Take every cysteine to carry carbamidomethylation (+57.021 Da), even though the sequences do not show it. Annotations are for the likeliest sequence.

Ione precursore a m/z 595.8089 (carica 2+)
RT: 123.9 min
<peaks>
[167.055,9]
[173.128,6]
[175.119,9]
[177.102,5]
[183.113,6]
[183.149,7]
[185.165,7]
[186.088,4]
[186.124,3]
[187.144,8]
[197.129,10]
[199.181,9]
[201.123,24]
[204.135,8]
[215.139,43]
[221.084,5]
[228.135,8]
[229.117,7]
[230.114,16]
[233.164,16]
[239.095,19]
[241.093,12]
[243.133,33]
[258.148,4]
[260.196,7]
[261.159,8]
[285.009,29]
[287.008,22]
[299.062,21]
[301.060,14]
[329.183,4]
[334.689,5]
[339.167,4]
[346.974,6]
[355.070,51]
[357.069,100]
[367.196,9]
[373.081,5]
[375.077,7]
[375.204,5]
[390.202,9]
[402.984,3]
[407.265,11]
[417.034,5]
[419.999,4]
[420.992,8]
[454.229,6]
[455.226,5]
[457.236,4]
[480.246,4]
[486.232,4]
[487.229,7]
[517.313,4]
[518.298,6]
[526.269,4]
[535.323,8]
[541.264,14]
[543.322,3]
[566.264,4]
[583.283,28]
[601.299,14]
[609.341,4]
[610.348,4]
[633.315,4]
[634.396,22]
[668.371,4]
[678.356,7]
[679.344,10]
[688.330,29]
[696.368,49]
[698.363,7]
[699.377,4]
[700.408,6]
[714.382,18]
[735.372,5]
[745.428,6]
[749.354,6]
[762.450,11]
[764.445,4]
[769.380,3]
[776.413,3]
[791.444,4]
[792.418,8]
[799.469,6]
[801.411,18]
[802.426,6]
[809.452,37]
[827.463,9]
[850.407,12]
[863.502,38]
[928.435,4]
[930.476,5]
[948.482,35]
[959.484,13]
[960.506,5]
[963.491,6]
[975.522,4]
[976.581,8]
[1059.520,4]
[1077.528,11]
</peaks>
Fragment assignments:
y2-H2O	186.124
y2	204.135
a2	215.139
b2	243.133
y3	367.196
b3	390.202
y4	454.229
y5	541.264
y6	688.330
y7	801.411
y8-H2O	930.476
y8	948.482
y9-H2O	1059.520
y9	1077.528
Possible identities:
1) IEFLFSSYGK 99%
Mods: none
Molecular formula: C58H83N11O16
Share of listed intensity explained: 19%
Backbone bonds with an ion: 8 of 9
Protein match: DNA repair protein RecN (recN, O66834)
Residues: 383-392
Species: Aquifex aeolicus
Observed mass: 1189.603 Da

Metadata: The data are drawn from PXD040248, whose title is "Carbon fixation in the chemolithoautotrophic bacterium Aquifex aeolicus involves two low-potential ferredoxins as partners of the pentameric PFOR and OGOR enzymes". The sample material stems from Aquifex aeolicus. Recorded for this sample: strain: VF5; material: cells; medium: SME mineral medium with H2/CO2 and thiosulfate; time: late exponential phase; extract: soluble fraction. Digestion of the proteins employed trypsin. MS/MS on Q Exactive, fragmentation by HCD.